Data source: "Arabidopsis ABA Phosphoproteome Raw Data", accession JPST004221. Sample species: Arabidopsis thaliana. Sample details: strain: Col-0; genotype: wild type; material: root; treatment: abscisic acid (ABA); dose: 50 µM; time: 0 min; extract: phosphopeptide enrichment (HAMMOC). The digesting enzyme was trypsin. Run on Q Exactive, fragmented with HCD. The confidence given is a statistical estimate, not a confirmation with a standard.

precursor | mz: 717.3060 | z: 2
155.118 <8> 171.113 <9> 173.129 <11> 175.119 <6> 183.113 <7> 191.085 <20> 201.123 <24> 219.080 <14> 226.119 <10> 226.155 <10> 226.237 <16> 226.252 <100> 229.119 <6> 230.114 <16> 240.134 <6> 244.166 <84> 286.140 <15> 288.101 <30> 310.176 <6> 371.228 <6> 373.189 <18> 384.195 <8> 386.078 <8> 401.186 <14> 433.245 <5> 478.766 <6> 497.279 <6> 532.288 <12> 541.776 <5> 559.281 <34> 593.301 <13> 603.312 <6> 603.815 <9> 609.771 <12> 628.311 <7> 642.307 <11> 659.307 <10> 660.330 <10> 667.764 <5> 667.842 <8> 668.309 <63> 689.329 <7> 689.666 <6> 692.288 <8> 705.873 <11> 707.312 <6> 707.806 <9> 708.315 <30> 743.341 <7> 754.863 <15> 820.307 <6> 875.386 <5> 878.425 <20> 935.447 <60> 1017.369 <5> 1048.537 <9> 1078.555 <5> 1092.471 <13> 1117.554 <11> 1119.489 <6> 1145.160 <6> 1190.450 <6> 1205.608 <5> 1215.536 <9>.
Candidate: SMS[Phospho]LGGLDYADPK, 99%
Mods: phosphorylation on S3; Elemental formula: C58H93N14O24PS; Precursor error: +2.0 ppm; Explained intensity: 55%; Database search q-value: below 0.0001; From protein: UDP-arabinose 4-epimerase 1 (MUR4, Q9SA77); Taxon: Arabidopsis thaliana; Precursor neutral mass: 1432.597 Da
Annotation:
244.166  y2
668.309  precursor-98(2+)
935.447  y9
559.281  y11-98(2+)
288.101  b3-98
708.315  y6
201.123  internal-LD-28
191.085  a2
878.425  y8
286.140  internal-GLD
401.186  b4-98
219.080  b2
593.301  y5
1092.471  b11-98
1117.554  y11-98
226.155  y2-18
1215.536  y11
1048.537  y10
171.113  internal-LG
386.078  b3
628.311  b7-98
743.341  b8-98
229.119  internal-LD
1190.450  b11